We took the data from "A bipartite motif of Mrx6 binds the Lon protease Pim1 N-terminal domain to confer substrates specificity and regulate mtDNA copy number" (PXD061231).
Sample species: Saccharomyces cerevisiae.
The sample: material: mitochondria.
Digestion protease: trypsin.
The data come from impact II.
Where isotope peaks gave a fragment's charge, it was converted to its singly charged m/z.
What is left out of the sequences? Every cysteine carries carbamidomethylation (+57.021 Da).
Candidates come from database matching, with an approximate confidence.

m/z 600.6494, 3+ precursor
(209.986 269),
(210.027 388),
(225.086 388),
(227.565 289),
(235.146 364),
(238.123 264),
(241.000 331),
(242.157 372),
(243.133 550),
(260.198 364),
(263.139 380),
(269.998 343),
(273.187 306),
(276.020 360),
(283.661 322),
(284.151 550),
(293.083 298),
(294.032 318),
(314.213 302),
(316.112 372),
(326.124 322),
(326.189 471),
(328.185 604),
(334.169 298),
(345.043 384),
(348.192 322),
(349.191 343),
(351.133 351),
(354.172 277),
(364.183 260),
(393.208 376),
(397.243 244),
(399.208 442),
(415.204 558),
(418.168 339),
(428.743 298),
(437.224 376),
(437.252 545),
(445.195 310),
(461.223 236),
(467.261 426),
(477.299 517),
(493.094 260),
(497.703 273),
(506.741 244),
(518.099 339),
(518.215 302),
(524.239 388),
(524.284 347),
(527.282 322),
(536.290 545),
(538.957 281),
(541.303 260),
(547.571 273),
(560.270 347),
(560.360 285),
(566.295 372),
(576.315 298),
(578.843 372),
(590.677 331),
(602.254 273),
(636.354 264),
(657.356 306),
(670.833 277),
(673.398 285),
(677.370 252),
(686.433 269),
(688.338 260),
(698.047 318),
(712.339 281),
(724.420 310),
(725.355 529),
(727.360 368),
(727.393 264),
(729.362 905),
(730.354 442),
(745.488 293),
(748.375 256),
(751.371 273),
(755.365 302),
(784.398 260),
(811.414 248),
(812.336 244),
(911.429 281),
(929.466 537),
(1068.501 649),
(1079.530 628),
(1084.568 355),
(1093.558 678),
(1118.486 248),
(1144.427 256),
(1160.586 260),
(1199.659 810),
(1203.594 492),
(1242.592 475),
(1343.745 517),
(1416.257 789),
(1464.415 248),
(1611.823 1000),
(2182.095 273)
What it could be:
- VAPGQAVTFTVYEYVR 90%
Chemical formula: C84H126N20O24
Matched intensity: 9%
Backbone bonds with an ion: 4 of 15
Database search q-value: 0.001
Organism: Saccharomyces cerevisiae
Neutral mass: 1798.926 Da
Annotated peaks: 437.252 is y3 | 524.284 is b6 | 566.295 is y4 | 712.339 is y5-NH3 | 729.362 is y5 | 1611.823 is y14-H2O